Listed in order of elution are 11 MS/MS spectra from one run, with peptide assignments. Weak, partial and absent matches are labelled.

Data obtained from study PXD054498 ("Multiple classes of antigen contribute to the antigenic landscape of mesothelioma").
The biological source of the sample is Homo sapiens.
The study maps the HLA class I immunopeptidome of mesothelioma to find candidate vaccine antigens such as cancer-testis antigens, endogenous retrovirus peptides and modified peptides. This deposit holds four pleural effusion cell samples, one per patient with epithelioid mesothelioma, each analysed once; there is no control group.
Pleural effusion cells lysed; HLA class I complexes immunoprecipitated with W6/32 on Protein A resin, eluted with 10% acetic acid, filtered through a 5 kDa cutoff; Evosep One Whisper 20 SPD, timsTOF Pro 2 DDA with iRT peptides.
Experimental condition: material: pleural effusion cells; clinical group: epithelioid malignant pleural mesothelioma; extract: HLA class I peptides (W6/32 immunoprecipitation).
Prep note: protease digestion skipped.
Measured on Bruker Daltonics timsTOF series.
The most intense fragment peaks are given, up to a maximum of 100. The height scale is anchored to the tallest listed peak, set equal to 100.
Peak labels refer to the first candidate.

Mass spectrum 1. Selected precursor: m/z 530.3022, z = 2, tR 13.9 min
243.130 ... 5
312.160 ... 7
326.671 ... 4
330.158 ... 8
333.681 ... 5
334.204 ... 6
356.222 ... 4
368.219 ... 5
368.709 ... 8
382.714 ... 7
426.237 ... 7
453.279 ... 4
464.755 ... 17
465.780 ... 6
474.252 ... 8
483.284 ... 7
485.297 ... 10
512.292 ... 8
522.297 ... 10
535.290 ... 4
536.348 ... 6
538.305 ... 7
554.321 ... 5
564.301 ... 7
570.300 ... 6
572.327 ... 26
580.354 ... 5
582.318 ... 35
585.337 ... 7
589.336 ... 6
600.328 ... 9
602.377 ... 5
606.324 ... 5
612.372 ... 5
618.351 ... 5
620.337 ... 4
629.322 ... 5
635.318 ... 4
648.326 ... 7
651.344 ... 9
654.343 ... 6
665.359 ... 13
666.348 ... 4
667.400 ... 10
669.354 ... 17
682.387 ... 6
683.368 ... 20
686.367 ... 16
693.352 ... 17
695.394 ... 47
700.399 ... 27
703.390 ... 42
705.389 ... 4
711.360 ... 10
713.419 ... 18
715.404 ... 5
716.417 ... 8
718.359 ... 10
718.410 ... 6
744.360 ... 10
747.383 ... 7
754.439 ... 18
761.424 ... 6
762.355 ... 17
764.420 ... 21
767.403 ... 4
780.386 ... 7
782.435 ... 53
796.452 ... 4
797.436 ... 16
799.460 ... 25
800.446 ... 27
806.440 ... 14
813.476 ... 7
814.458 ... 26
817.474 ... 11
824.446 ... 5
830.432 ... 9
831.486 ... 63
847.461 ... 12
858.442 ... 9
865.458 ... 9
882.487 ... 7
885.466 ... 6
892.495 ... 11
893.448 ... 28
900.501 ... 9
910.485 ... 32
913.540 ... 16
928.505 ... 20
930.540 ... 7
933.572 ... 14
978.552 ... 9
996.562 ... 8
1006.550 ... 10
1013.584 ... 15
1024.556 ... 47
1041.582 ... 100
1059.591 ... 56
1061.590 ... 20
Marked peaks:
m/z 703.39: y6+
m/z 831.49: y7+
m/z 930.54: y8+
m/z 465.78: y8++
m/z 485.30: b4+
m/z 600.33: b5+
m/z 713.42: b6+
m/z 800.45: b7+
m/z 928.51: b8+
m/z 464.76: b8++
m/z 243.13: y2-NH3+
m/z 330.16: y3-NH3+
m/z 686.37: y6-NH3+
m/z 813.48: y7-H2O+
m/z 814.46: y7-NH3+
m/z 913.54: y8-NH3+
m/z 582.32: b5-H2O+
m/z 695.39: b6-H2O+
m/z 782.44: b7-H2O+
m/z 910.49: b8-H2O+
m/z 572.33: a5+
m/z 900.50: a8+
m/z 1059.59: p+
Ranked matches:
  EVKKDLSQL, probability 0.99
Molecular formula: C46H82N12O16; Monoisotopic mass: 1058.5972 Da; Error: -6.9 ppm; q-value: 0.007; Precursor neutral mass: 1058.590 Da

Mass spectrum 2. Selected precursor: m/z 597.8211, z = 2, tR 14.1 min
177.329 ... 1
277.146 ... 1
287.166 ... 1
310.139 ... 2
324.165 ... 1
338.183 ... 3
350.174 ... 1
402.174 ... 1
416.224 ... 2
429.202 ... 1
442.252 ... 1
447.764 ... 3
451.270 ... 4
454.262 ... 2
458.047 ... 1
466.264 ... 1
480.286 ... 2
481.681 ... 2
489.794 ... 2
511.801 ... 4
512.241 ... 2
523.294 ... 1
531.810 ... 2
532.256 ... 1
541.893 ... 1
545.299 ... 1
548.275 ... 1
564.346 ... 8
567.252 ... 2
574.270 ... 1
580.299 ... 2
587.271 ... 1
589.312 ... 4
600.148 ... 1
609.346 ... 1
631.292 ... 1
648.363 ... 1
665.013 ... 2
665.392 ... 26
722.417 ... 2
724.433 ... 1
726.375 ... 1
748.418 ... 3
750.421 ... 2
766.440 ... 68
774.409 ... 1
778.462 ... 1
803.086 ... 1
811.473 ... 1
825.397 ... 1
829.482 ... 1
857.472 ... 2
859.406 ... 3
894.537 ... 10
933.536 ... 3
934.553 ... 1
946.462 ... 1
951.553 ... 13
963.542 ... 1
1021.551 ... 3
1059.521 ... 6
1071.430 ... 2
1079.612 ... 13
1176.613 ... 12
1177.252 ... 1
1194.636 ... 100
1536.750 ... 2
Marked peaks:
m/z 338.18: y2+
m/z 451.27: y3+
m/z 564.35: y4+
m/z 665.39: y5+
m/z 766.44: y6+
m/z 894.54: y7+
m/z 447.76: y7++
m/z 951.55: y8+
m/z 511.80: y9++
m/z 1079.61: y10+
m/z 429.20: b5+
m/z 631.29: b7+
m/z 857.47: b9+
m/z 648.36: y5-NH3+
m/z 748.42: y6-H2O+
m/z 933.54: y8-H2O+
m/z 512.24: b6-H2O+
m/z 726.38: b8-H2O+
m/z 829.48: a9+
m/z 589.31: p-NH3++
m/z 1194.64: p+
m/z 287.17: internal-GKT
m/z 934.55: y8-H2O+ iso1
Ranked matches:
  DGAGKTTILYR, probability 0.98
Molecular formula: C52H87N15O17; Monoisotopic mass: 1193.6404 Da; Error: -10.7 ppm; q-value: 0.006; Precursor neutral mass: 1193.628 Da

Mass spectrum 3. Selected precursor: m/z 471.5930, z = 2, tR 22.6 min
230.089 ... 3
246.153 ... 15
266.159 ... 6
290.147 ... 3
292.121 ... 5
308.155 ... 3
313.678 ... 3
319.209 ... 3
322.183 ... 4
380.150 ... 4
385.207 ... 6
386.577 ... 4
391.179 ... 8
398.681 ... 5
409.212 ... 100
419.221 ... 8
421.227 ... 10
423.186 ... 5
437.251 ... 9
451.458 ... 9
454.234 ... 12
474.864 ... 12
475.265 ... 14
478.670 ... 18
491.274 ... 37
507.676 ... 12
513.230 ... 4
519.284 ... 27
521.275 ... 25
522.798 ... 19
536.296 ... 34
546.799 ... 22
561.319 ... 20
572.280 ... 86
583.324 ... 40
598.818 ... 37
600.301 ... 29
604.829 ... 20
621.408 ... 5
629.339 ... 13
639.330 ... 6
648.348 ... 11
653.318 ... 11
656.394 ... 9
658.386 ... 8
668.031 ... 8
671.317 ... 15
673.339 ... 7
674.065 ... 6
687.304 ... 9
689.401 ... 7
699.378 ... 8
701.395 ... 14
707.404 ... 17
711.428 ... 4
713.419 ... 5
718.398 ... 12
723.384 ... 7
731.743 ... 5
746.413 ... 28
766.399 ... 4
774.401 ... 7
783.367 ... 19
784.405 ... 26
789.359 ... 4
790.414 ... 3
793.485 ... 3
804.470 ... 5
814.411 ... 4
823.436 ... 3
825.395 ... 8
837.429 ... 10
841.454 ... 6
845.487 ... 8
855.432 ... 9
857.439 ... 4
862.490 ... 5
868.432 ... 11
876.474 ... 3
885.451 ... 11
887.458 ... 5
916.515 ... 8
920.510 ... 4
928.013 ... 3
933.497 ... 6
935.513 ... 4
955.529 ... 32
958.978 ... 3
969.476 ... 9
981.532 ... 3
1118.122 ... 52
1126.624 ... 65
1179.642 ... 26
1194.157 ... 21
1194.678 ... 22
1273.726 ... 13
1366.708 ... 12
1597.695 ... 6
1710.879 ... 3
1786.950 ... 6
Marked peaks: none made
Ranked matches: not identified
Precursor neutral mass: 941.171 Da

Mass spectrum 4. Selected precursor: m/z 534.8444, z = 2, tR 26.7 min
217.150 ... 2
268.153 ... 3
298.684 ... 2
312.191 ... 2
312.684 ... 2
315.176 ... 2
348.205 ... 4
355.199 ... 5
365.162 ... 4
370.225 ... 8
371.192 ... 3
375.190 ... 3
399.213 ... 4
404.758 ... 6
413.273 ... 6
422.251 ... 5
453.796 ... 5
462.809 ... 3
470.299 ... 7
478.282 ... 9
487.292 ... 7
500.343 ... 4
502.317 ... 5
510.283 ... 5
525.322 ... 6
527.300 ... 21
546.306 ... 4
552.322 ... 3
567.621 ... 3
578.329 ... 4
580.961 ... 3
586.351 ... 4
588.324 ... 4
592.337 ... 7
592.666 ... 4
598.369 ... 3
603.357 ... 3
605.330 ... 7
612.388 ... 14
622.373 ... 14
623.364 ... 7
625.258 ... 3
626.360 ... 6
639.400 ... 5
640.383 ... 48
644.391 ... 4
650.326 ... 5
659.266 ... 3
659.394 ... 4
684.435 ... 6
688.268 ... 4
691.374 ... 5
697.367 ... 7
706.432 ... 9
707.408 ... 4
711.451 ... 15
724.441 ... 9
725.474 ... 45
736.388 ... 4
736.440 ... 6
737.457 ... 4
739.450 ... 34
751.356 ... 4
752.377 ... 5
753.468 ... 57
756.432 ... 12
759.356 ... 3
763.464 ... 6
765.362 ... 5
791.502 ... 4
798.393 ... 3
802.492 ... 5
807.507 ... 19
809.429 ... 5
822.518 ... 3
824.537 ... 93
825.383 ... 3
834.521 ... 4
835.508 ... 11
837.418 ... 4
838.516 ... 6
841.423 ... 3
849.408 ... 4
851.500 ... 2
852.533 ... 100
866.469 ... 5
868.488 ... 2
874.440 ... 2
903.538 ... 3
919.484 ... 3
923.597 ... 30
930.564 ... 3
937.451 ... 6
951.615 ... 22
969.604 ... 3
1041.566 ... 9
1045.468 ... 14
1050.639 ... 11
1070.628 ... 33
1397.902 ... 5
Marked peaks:
m/z 217.15: y2+
m/z 399.21: b3+
m/z 527.30: b4+
m/z 640.38: b5+
m/z 753.47: b6+
m/z 852.53: b7+
m/z 951.62: b8+
m/z 923.60: y8-NH3+
m/z 510.28: b4-NH3+
m/z 622.37: b5-H2O+
m/z 623.36: b5-NH3+
m/z 736.44: b6-NH3+
m/z 834.52: b7-H2O+
m/z 835.51: b7-NH3+
m/z 612.39: a5+
m/z 725.47: a6+
m/z 824.54: a7+
Ranked matches:
  QRNKLIVVV, probability 0.90
Molecular formula: C48H89N15O12; Monoisotopic mass: 1067.6815 Da; Error: -6.8 ppm; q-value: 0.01; Precursor neutral mass: 1067.674 Da

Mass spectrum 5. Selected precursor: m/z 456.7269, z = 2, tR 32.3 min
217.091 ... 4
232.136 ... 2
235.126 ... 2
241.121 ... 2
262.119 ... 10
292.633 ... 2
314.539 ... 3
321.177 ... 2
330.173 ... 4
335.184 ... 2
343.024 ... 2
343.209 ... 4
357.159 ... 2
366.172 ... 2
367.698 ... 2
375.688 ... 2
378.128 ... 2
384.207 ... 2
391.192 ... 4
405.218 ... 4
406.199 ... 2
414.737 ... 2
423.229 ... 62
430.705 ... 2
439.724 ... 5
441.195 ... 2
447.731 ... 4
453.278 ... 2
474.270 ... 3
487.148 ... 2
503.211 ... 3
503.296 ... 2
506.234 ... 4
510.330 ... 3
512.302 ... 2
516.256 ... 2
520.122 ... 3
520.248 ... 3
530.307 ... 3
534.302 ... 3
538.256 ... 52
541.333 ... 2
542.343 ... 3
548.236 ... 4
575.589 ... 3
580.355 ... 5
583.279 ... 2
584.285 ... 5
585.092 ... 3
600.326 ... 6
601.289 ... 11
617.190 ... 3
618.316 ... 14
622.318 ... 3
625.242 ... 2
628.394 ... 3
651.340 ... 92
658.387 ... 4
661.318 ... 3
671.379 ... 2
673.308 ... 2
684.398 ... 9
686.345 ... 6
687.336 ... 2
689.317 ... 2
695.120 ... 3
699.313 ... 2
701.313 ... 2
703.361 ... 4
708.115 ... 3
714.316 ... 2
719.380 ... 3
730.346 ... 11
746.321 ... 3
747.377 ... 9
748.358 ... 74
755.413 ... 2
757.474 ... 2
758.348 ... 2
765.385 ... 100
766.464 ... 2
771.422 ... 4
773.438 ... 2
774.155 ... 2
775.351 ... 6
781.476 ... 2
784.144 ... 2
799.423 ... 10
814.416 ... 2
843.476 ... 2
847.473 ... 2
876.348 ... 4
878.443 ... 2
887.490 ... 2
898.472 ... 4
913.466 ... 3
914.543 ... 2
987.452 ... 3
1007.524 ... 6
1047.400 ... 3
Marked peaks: none made
Ranked matches: unknown
Precursor neutral mass: 911.439 Da

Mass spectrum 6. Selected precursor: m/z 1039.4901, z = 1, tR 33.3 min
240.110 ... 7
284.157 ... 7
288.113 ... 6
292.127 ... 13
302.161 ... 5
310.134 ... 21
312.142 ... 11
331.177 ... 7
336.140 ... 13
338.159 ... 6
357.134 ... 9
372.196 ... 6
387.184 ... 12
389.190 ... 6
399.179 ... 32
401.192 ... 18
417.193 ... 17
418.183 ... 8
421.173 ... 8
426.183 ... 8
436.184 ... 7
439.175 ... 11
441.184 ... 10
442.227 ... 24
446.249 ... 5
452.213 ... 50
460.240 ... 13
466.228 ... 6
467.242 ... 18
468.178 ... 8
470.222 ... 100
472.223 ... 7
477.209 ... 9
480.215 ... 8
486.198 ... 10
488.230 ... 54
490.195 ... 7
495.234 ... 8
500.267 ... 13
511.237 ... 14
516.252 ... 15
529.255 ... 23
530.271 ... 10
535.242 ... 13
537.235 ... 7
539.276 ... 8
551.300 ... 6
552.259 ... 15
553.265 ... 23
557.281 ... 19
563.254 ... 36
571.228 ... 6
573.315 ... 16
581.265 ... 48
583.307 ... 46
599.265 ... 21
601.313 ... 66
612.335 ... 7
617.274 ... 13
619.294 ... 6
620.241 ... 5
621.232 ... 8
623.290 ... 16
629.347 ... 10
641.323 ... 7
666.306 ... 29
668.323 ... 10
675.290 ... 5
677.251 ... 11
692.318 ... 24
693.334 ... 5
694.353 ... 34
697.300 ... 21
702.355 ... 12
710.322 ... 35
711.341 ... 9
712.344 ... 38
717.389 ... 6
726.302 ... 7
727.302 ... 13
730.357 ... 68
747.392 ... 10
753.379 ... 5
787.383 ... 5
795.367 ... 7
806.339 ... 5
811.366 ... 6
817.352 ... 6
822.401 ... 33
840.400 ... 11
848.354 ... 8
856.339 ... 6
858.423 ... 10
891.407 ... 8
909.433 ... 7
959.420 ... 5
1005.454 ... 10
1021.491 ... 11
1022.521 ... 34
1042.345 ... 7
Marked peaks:
m/z 310.13: y2+
m/z 439.18: y3+
m/z 552.26: y4+
m/z 623.29: y5+
m/z 710.32: y6+
m/z 417.19: b4+
m/z 488.23: b5+
m/z 601.31: b6+
m/z 730.36: b7+
m/z 858.42: b8+
m/z 292.13: y2-H2O+
m/z 421.17: y3-H2O+
m/z 535.24: y4-NH3+
m/z 692.32: y6-H2O+
m/z 399.18: b4-H2O+
m/z 470.22: b5-H2O+
m/z 583.31: b6-H2O+
m/z 712.34: b7-H2O+
m/z 840.40: b8-H2O+
m/z 302.16: a3+
m/z 460.24: a5+
m/z 573.32: a6+
m/z 702.36: a7+
m/z 1021.49: p-H2O+
m/z 401.19: internal-SALE
m/z 442.23: internal-ALEQ
Ranked matches:
  DTISALEQY, probability 0.98
Molecular formula: C45H70N10O18; Monoisotopic mass: 1038.4870 Da; Error: -4.0 ppm; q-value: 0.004; Precursor neutral mass: 1038.483 Da

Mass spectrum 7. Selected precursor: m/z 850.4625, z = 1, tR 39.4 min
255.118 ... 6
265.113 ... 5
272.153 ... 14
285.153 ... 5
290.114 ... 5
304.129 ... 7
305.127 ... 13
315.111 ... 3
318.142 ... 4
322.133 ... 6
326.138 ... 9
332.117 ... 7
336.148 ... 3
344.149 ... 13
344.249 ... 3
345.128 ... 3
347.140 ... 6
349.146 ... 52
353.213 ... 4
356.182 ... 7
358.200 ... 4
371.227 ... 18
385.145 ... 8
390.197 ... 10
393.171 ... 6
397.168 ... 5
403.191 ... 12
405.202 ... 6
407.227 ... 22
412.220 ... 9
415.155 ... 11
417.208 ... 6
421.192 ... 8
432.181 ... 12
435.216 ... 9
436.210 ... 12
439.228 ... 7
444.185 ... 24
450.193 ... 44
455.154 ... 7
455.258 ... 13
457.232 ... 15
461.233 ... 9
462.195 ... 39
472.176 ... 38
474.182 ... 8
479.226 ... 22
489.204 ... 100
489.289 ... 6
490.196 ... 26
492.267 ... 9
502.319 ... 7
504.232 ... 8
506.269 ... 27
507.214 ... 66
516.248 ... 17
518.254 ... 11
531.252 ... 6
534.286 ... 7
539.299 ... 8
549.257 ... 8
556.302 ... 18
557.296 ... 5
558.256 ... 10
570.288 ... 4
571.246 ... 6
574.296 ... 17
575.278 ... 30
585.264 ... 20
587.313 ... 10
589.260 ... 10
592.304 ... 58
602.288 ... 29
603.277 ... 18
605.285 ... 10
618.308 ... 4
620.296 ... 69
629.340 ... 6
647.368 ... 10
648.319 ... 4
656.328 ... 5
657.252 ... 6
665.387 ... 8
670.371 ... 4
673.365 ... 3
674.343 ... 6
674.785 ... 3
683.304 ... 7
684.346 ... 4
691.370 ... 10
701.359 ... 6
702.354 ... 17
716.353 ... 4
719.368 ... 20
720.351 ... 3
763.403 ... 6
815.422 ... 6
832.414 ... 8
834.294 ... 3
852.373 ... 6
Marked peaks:
m/z 344.25: y3+
m/z 502.32: y5+
m/z 665.39: y6+
m/z 349.15: b3+
m/z 450.19: b4+
m/z 507.21: b5+
m/z 620.30: b6+
m/z 719.37: b7+
m/z 647.37: y6-H2O+
m/z 432.18: b4-H2O+
m/z 489.20: b5-H2O+
m/z 602.29: b6-H2O+
m/z 603.28: b6-NH3+
m/z 701.36: b7-H2O+
m/z 479.23: a5+
m/z 592.30: a6+
m/z 691.37: a7+
m/z 272.15: internal-TGI
m/z 304.13: internal-YTG-H2O
m/z 318.14: internal-AYT-H2O
m/z 322.13: internal-YTG
m/z 336.15: internal-AYT
m/z 371.23: internal-TGIV
m/z 393.17: internal-AYTG
m/z 435.22: internal-YTGI
Ranked matches:
  NAYTGIVL, probability 0.95
Molecular formula: C39H63N9O12; Monoisotopic mass: 849.4596 Da; Error: -5.2 ppm; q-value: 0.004; Precursor neutral mass: 849.455 Da

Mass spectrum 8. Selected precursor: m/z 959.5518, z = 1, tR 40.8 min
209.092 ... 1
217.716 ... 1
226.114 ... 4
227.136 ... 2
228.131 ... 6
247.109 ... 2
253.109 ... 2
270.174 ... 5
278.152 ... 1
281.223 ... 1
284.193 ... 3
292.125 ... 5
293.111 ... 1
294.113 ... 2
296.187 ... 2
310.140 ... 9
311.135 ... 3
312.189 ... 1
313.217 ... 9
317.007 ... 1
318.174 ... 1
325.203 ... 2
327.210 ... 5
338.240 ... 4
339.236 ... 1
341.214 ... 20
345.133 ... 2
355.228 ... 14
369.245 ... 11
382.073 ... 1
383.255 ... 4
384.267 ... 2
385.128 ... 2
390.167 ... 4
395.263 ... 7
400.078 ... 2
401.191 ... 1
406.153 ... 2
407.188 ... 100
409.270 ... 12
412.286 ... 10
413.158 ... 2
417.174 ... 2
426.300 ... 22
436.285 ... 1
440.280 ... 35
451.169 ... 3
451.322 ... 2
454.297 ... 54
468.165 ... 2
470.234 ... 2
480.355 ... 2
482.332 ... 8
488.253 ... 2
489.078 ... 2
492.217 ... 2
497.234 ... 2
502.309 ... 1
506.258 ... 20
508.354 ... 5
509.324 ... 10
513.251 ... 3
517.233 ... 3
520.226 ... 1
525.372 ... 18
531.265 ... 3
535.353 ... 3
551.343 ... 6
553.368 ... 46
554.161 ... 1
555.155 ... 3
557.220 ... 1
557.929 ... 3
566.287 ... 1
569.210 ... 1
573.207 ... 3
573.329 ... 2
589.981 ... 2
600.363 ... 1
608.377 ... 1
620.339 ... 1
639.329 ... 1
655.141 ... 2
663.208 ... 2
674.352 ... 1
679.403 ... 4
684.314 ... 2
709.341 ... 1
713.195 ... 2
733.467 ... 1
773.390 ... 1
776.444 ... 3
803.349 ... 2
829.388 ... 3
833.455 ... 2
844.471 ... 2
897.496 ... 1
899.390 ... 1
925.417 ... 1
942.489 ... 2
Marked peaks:
m/z 310.14: y2+
m/z 407.19: y3+
m/z 506.26: y4+
m/z 284.19: b3+
m/z 341.21: b4+
m/z 454.30: b5+
m/z 553.37: b6+
m/z 292.13: y2-H2O+
m/z 436.29: b5-H2O+
m/z 535.35: b6-H2O+
m/z 313.22: a4+
m/z 426.30: a5+
m/z 525.37: a6+
m/z 226.11: internal-PQ
m/z 228.13: internal-AVG
m/z 270.17: internal-VGL
m/z 369.25: internal-VGLV
Ranked matches:
  IAVGLVPQY, probability 0.80
  INLLVPSGF, probability 0.15
Precursor neutral mass: 958.545 Da

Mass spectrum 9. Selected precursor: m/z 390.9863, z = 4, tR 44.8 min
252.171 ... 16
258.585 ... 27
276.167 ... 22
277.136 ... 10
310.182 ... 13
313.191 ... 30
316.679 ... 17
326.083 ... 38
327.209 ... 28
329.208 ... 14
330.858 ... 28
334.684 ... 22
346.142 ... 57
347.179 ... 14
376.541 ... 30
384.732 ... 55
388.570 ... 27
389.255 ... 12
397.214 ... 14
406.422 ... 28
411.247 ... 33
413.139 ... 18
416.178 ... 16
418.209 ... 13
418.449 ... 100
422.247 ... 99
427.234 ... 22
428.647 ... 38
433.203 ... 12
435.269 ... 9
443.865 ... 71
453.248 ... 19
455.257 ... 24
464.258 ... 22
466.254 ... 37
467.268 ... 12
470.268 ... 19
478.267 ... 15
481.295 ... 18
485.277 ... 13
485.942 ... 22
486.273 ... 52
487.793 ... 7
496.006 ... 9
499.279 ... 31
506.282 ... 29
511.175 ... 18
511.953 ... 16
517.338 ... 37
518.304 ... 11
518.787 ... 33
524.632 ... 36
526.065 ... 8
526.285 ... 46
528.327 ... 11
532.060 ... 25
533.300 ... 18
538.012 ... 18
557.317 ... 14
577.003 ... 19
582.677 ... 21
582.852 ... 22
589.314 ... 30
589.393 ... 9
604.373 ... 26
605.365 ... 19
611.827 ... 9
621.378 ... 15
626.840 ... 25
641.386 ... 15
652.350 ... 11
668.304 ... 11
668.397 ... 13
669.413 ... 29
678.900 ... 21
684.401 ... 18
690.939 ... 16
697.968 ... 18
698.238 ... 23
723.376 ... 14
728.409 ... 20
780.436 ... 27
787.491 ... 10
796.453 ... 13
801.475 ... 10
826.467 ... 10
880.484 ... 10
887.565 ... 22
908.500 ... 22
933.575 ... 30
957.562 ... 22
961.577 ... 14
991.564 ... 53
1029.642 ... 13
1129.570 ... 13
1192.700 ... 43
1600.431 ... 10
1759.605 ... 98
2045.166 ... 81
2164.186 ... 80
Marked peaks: none made
Ranked matches: no peptide assigned
Precursor neutral mass: 1559.916 Da

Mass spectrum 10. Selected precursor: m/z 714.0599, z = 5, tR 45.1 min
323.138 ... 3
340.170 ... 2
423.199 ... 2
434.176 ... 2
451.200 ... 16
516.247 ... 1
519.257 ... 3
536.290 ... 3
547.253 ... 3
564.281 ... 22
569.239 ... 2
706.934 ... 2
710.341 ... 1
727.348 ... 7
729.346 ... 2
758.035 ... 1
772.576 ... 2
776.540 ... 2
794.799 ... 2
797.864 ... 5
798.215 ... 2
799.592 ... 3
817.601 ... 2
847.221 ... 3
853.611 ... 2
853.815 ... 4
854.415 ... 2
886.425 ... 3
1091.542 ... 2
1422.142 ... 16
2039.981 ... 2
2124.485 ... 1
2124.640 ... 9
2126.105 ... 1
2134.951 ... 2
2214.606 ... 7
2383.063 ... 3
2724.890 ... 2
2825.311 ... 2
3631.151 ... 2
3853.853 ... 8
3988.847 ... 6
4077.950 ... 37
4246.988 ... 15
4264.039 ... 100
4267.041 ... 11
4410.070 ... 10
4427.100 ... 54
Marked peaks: none made
Ranked matches: no reliable match
Precursor neutral mass: 3565.263 Da

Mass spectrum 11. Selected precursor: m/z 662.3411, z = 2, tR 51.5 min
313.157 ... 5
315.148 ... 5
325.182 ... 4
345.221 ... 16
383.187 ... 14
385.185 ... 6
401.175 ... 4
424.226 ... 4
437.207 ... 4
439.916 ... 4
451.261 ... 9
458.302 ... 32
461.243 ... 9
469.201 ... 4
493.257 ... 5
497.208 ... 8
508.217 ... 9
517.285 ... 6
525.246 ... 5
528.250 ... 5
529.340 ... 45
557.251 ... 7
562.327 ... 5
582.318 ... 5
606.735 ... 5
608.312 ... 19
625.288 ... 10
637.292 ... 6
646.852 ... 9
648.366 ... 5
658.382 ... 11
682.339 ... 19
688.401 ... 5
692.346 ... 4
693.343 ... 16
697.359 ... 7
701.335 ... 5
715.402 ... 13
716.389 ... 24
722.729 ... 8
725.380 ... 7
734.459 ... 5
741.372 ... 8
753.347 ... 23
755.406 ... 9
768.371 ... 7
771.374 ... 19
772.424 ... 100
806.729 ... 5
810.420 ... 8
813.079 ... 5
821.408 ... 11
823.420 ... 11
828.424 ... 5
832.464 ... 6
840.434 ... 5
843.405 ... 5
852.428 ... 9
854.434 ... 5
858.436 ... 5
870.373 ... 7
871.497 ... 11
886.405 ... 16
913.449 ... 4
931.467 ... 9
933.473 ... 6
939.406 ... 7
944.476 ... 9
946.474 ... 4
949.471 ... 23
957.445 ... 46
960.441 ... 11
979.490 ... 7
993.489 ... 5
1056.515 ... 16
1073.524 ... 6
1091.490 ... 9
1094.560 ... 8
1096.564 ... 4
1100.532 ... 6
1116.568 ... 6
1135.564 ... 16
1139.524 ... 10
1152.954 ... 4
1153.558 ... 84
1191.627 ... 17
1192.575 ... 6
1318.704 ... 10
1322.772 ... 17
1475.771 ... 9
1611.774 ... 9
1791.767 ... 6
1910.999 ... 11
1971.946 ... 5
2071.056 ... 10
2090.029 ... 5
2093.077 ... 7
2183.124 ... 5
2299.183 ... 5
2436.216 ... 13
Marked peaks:
m/z 461.24: y3+
m/z 608.31: y4+
m/z 771.37: y5+
m/z 886.41: y6+
m/z 957.45: y7+
m/z 1056.52: y8+
m/z 1153.56: y9+
m/z 315.15: y2-H2O+
m/z 939.41: y7-H2O+
m/z 1135.56: y9-H2O+
m/z 383.19: internal-PVAD
Ranked matches:
  GLPVADYFKQW, probability 0.98
Molecular formula: C65H90N14O16; Monoisotopic mass: 1322.6659 Da; Error: +1.3 ppm; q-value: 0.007; Precursor neutral mass: 1322.668 Da